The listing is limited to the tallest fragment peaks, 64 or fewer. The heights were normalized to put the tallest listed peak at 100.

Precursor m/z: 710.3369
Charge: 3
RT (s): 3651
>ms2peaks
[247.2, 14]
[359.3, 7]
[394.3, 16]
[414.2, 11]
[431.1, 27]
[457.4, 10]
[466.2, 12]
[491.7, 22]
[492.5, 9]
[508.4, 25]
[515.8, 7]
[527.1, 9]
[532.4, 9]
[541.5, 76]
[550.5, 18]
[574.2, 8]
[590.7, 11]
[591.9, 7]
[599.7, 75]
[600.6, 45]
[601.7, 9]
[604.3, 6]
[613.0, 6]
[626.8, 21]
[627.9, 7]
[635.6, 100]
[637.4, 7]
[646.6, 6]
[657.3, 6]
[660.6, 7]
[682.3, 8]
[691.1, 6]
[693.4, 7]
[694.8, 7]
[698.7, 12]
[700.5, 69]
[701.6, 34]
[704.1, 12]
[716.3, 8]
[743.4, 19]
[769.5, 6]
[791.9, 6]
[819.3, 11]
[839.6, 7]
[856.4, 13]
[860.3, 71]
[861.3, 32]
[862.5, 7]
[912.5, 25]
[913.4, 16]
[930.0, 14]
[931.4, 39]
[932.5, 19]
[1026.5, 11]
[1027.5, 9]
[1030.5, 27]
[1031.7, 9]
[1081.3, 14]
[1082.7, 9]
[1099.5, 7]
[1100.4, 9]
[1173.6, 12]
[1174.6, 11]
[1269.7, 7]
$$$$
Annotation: 359.3 (y3+) | 700.5 (y6+) | 860.3 (y7+) | 931.4 (y8+) | 466.2 (y8++) | 1030.5 (y9+) | 515.8 (y9++) | 637.4 (y12++) | 856.4 (b7+) | 1099.5 (b10+) | 550.5 (b10++) | 599.7 (b11++) | 1269.7 (b12+) | 635.6 (b12++) | 682.3 (y6-H2O+) | 491.7 (b9-H2O++) | 541.5 (b10-H2O++) | 743.4 (b6+ or y14++) | 701.6 (y6+ 13C) | 861.3 (y7+ 13C) | 932.5 (y8+ 13C) | 1031.7 (y9+ 13C)
Interpretation: QEEAWVIGSVVAC[Carbamidomethyl]PEDSPR (confidence 0.90)
Error: -0.3 ppm
Explained intensity: 58%
Protein match: Trifunctional purine biosynthetic protein adenosine-3 (Gart, Q64737)
Residues: 757-775
Precursor neutral mass: 2127.989 Da
Order taken from the database: Q1-I7, G8-V10, P14-D16, S17-R19

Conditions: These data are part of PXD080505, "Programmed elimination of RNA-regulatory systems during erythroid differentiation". Organisms in this study: Homo sapiens and Mus musculus. The sample: material: sorted blood reticulocytes; method: TMT multiplexed, SPS-MS3 with FAIMS; fraction: BPRP fraction 05. Digestion protease: trypsin. Spectra were acquired by CID fragmentation. The fragment scans are low resolution (about ±0.5 m/z).